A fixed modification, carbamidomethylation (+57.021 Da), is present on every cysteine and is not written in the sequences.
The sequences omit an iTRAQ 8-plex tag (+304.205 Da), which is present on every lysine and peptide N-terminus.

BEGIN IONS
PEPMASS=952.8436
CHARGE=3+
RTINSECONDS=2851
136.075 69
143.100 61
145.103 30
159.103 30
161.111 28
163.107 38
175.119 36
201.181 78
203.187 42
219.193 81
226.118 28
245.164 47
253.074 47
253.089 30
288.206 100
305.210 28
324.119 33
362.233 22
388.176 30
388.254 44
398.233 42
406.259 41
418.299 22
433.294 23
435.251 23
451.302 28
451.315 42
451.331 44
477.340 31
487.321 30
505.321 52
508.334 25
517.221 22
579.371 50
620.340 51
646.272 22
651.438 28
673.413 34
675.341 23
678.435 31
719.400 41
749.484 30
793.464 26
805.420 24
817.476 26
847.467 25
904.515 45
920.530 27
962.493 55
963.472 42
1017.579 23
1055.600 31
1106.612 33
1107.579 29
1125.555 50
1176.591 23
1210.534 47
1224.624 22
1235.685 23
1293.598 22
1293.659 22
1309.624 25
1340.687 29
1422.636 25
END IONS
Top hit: EWVQDYVSLYYPTDNDLK
P(correct): 99%
Modifications: only the fixed ones | Precursor neutral mass: 2855.509 Da | Order taken from the database: E1-W2, S8-Y11, P12-D14, N15-L17
Assignments: 451.315: y1, 793.464: y4, 1106.612: y7, 620.340: b2, 719.400: b3, 847.467: b4, 962.493: b5, 1125.555: b6, 1224.624: b7, 1293.659: b8-H2O, 406.259: a1, 136.075: immonium Y

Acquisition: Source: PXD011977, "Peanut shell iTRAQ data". The sample was sourced from Arachis hypogaea. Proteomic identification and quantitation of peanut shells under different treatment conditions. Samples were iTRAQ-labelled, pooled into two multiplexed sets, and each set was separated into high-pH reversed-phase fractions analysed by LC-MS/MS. Conditions of this sample: run type: fraction series; material: shell; extract: high-pH reversed-phase peptide fraction; itraq channels: mixed treatment conditions. The peptides come from proteins digested with trypsin. Source instrument: TripleTOF 5600.